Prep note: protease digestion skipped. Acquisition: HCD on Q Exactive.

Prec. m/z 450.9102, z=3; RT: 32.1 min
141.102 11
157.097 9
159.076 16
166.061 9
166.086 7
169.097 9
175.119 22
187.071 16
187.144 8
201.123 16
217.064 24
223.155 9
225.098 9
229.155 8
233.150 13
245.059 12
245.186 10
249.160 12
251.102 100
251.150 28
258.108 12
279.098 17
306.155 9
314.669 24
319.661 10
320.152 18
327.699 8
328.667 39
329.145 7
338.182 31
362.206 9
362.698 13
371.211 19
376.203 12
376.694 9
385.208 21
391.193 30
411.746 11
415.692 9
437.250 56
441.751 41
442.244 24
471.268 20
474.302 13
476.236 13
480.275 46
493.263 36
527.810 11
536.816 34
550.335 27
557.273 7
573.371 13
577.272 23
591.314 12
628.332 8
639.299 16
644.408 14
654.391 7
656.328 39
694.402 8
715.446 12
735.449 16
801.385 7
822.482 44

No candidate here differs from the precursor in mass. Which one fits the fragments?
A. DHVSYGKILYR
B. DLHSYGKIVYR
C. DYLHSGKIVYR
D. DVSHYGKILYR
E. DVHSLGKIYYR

Option: C; peptide: DYLHSGKIVYR.

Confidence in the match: confident
Annotation:
ion	m/z
y1 +R	175.119
y2 +Y	338.182
y3 +V	437.250
y4 +I	550.335
y6 +GK	735.449
y7 +S	822.482
y7^2+	411.746
y8^2+ +H	480.275
y9^2+ +L	536.816
b2 +DY	279.098
b7	801.385
y8-18^2+	471.268
y9-18^2+	527.810
a2	251.102